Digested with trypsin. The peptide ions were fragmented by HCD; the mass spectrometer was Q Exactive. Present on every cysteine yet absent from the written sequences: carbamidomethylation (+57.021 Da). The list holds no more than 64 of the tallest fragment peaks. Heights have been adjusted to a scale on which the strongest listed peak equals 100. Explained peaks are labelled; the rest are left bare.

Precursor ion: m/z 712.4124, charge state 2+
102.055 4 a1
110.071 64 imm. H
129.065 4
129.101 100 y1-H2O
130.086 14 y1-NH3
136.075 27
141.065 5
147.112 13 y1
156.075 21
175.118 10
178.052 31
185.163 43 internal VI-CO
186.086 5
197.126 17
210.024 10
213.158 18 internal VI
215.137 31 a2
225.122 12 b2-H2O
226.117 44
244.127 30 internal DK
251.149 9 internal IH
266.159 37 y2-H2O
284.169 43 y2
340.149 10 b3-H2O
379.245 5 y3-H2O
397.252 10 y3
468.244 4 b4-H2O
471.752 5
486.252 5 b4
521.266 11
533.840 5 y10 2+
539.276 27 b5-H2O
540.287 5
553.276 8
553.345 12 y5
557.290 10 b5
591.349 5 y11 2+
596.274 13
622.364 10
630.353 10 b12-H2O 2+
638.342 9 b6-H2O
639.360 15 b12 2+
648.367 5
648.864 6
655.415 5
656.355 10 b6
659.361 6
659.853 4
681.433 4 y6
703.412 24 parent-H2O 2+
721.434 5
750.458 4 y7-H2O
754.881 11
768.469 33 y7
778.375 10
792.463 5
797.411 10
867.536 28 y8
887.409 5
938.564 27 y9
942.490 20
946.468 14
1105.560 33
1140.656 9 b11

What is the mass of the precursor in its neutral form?
1422.810 Da, the result of (m/z minus 1.00728) times 2.

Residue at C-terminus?
Lysine (K).

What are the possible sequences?
ELDKAVSKGVIHK
Posterior probability: 99%
Other contenders: none

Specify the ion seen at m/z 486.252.
You are looking at b4 at m/z 486.252, which corresponds to the first 4 residues (ELDK), charge 1+.

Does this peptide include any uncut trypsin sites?
It contains 2, located after K4 and K8.